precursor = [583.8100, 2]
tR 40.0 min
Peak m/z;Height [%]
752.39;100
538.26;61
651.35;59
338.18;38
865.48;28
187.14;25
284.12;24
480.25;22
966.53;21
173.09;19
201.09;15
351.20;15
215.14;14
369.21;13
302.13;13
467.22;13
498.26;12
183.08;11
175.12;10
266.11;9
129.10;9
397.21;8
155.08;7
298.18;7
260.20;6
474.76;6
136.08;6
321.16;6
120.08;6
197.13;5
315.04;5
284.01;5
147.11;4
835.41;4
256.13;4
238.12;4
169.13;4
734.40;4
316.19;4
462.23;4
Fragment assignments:
175.12: y1 +R
338.18: y2 +Y
467.22: y3 +Q(deam)
538.26: y4 +A
651.35: y5 +I
752.39: y6 +T
865.48: y7 +L
966.53: y8 +T
201.09: b2 +EA
302.13: b3 +T
321.16: y2-NH3
474.76: y8-H2O 2+
183.08: b2-H2O
284.12: b3-H2O
397.21: b4-H2O
498.26: b5-H2O
173.09: a2
187.14: internal-TL-CO
197.13: internal-TL-H2O
215.14: internal-TL
298.18: internal-TLT-H2O
316.19: internal-TLT
136.08: imm. Y
First choice: EATLTIAQ(deam)YR 90%
Modified residues: deamidation on Q8; Chemical formula: C51H83N13O18; Theoretical neutral mass: 1165.5979 Da; Precursor mass error: +6.5 ppm; Matched intensity: 80%; Bonds covered: 8 of 9

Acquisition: Sample origin: Homo sapiens. Digest: trypsin. The peptide ions were fragmented by HCD.